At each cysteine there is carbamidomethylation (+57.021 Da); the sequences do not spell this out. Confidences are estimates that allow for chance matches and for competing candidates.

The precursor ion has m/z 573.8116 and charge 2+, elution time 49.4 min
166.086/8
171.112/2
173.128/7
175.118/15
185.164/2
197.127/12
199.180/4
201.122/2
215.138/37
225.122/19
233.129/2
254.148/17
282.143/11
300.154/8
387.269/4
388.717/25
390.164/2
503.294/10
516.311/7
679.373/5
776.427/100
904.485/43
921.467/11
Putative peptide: ELGAPYELVR
Assignment confidence: 99%
Theoretical neutral mass: 1145.6081 Da | Share of listed intensity explained: 79% | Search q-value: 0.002 | Precursor neutral mass: 1145.609 Da | Order not shown by the fragments: E1-L2, L8-V9
Peak assignments:
175.118,y1
387.269,y3
516.311,y4
679.373,y5
776.427,y6
388.717,y6(2+)
904.485,y8
300.154,b3
225.122,b2-H2O
282.143,b3-H2O
215.138,a2
171.112,int(LG)
390.164,int(PYE)

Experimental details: For digestion, trypsin was used. These spectra were measured on Q Exactive.